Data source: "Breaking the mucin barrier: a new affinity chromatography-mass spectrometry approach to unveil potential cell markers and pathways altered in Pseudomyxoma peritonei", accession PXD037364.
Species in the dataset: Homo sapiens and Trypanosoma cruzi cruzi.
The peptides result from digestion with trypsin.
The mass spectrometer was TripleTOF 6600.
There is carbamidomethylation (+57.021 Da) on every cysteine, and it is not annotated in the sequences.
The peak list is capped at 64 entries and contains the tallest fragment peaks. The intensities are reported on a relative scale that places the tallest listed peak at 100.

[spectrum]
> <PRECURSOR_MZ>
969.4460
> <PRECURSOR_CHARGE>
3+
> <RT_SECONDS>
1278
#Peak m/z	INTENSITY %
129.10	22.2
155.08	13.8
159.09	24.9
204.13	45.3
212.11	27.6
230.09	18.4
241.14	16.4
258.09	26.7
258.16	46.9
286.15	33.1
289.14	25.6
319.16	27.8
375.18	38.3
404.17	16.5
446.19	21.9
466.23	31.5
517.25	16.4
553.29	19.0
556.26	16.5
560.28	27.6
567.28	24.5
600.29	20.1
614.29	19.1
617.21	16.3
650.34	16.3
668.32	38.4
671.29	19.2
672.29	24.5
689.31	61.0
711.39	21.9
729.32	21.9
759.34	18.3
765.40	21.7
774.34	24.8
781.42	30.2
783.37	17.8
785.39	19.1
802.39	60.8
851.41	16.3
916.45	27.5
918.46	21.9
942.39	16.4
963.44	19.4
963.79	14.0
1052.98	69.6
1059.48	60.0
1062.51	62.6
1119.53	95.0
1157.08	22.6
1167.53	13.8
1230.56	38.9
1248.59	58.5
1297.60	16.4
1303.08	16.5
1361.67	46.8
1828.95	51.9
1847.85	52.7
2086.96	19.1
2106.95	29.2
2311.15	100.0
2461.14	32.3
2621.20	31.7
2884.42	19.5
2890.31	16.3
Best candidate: WVCKDLPCPGTCALEGGSHITTFDGK, probability 0.99
PTMs: only the fixed ones
Chemical formula: C125H192N34O40S3
Matched intensity: 61%
Bonds covered: 16 of 25
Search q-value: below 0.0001
Protein match: Mucin-2 (MUC2, Q02817)
Species: Homo sapiens
Measured neutral mass: 2905.316 Da
Order not fixed by the main ion series: W1-V2, K4-D5, P7-C8, P9-A13, G17-S18, G25-K26
Interpreted peaks:
1119.53  y11
1052.98  y20++
1062.51  y10
689.31  b5
802.39  b6
1059.48  b8
1248.59  y12
1847.85  y18
258.16  a2
1361.67  y13
204.13  y2
1230.56  y12-H2O
668.32  y6
286.15  b2
2461.14  y23
2621.20  y24
466.23  y4
781.42  y7
319.16  y3
560.28  y11++
159.09  Imm-W
672.29  b5-NH3
567.28  y5
129.10  y1-H2O
446.19  b3
918.46  y8
963.44  precursor-H2O+++
671.29  b5-H2O
2086.96  y20-H2O
556.26  b4-H2O
963.79  precursor-NH3+++
155.08  int(PG)